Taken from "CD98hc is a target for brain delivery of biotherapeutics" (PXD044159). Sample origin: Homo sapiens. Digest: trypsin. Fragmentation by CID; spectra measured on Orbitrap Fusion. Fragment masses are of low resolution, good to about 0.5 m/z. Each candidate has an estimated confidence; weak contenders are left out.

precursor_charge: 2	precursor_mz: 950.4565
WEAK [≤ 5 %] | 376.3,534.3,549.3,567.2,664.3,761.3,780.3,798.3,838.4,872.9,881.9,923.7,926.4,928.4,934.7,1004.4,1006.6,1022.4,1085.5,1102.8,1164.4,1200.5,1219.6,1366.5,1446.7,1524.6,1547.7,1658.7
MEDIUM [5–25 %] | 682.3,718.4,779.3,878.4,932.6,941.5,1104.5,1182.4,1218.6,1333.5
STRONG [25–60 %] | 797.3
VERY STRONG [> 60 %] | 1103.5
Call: HSQTIDDPQC[+57.0215]PSGTK[+229.1629]
ID confidence: 99%
Theoretical neutral mass: 1898.8995 Da | Precursor mass error: -0.6 ppm | Share of listed intensity explained: 93% | Cleavages seen: 11 of 14 | Protein: Collagen alpha-1(IV) chain (COL4A1, P02462) | Residues: 1451-1465 | Organism: Homo sapiens | Measured neutral mass: 1898.898 Da | Order not fixed by the main ion series: P8-Q9, P11-S12, G13-T14
Fragment matches: 376.3 [y1], 534.3 [y3], 718.4 [y5], 878.4 [y6], 1103.5 [y8], 1218.6 [y9], 1333.5 [y10], 1446.7 [y11], 1547.7 [y12], 838.4 [y13^2], 881.9 [y14^2], 567.2 [b5], 682.3 [b6], 797.3 [b7], 1022.4 [b9], 1182.4 [b10], 1366.5 [b12], 1524.6 [b14], 1085.5 [y8-H2O], 1658.7 [y13-NH3], 549.3 [b5-H2O], 664.3 [b6-H2O], 779.3 [b7-H2O], 1004.4 [b9-H2O], 1164.4 [b10-H2O], 941.5 [parent-H2O^2], 798.3 [b7+i], 1104.5 [y8+i], 1219.6 [y9+i]